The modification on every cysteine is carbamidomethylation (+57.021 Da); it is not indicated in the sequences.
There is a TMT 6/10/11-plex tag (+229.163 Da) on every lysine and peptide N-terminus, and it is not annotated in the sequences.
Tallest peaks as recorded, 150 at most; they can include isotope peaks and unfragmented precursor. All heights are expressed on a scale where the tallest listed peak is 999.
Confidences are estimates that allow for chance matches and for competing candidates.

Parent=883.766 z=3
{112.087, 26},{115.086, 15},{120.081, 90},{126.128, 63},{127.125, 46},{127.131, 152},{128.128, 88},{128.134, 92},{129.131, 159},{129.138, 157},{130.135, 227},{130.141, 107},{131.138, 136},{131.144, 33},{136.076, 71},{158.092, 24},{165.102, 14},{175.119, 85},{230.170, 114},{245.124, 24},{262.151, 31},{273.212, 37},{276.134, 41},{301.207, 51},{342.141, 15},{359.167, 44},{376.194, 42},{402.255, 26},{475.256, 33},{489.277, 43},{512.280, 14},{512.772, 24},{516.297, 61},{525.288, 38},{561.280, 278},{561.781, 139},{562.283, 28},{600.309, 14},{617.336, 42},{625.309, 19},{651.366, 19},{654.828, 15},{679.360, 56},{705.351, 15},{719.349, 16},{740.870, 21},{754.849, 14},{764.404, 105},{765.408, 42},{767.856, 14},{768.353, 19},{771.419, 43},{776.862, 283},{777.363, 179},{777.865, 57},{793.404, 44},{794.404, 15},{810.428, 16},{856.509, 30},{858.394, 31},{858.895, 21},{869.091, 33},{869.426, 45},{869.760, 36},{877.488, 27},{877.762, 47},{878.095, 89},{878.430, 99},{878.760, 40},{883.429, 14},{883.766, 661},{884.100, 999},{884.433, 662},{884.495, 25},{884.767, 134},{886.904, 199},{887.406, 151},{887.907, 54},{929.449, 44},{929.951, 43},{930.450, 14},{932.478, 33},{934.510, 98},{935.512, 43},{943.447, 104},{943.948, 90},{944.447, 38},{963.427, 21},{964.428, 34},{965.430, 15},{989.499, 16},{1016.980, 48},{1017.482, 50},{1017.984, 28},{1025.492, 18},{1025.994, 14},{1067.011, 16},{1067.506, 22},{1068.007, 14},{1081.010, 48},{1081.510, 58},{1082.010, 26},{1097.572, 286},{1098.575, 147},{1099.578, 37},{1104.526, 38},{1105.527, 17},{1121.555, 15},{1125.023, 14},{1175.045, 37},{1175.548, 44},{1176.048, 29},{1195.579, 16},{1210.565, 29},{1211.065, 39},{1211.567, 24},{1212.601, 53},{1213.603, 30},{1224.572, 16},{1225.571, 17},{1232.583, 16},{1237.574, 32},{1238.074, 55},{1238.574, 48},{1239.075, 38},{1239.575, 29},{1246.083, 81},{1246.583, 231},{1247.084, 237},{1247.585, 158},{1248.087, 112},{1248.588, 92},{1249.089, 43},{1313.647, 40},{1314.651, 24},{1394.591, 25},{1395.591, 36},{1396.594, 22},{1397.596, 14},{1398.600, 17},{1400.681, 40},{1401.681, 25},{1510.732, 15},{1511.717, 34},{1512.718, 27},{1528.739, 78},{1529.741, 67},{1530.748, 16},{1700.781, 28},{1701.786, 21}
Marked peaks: 175.119 = y1, 262.151 = y2, 376.194 = y3, 489.277 = y4, 617.336 = y5, 764.404 = y6, 877.488 = y7, 934.510 = y8, 1097.572 = y9, 1212.601 = y10, 1313.647 = y11, 1400.681 = y12, 1528.739 = y13, 1700.781 = y15, 1175.045 = y20++, 301.207 = b1, 402.255 = b2, 516.297 = b3, 679.360 = b4, 793.404 = b5, 475.256 = b6++, 1121.555 = b8, 561.280 = b8++, 625.309 = b9++, 719.349 = b11++, 776.862 = b12++, 858.394 = b13++, 886.904 = b14++, 943.447 = b15++, 1016.980 = b16++, 1081.010 = b17++, 158.092 = y1-NH3, 245.124 = y2-NH3, 359.167 = y3-NH3, 600.309 = y5-NH3, 1195.579 = y10-NH3, 1510.732 = y13-H2O, 1511.717 = y13-NH3, 932.478 = b6-NH3, 989.499 = b7-NH3, 1104.526 = b8-NH3, 1232.583 = b9-NH3, 767.856 = b12-H2O++, 768.353 = b12-NH3++, 273.212 = a1, 651.366 = a4, 765.408 = a5, 877.762 = prec-H2O+++, 878.095 = prec-NH3+++, 883.766 = prec+++, 276.134 = internal FQ, 112.087 = immonium R-NH3, 120.081 = immonium F, 136.076 = immonium Y, 230.170 = cleaved tag, 126.128 = reporter ion, 127.125 = reporter ion, 127.131 = reporter ion, 128.128 = reporter ion, 128.134 = reporter ion, 129.131 = reporter ion, 129.138 = reporter ion, 130.135 = reporter ion, 130.141 = reporter ion, 131.138 = reporter ion, 131.144 = reporter ion, 561.781 = b8++ M+1, 562.283 = b8++ M+2, 777.363 = b12++ M+1, 777.865 = b12++ M+2, 794.404 = b5 M+1, 858.895 = b13++ M+1, 878.430 = prec-NH3+++ M+1, 878.760 = prec-NH3+++ M+2, 884.100 = prec+++ M+1, 884.433 = prec+++ M+2, 884.767 = prec+++ M+3, 887.406 = b14++ M+1, 887.907 = b14++ M+2, 935.512 = y8 M+1, 943.948 = b15++ M+1, 944.447 = b15++ M+2, 1017.482 = b16++ M+1, 1017.984 = b16++ M+2, 1081.510 = b17++ M+1, 1082.010 = b17++ M+2, 1098.575 = y9 M+1, 1099.578 = y9 M+2, 1105.527 = b8-NH3 M+1, 1175.548 = y20++ M+1, 1176.048 = y20++ M+2, 1213.603 = y10 M+1, 1314.651 = y11 M+1, 1401.681 = y12 M+1, 1512.718 = y13-NH3 M+1, 1529.741 = y13 M+1, 1530.748 = y13 M+2, 1701.786 = y15 M+1
Best candidate: ATNYNRGDQSTDYGIFQINSR (confidence 99%)
Backbone bonds with an ion: 19 of 20; Organism: Mus musculus

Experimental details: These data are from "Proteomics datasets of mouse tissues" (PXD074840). Source organism: Mus musculus. Tissue lysis in RIPA, acetone precipitation, trypsin digestion, TMT11plex labelling, ZIC-HILIC glycopeptide enrichment; Vanquish Neo nanoLC, Orbitrap Exploris 240, DDA stepped HCD. The sample: strain: C57BL/6N; sex: male and female mixed in TMT set. Digestion was done with trypsin. Instrument: Orbitrap Exploris 240; fragmentation: HCD.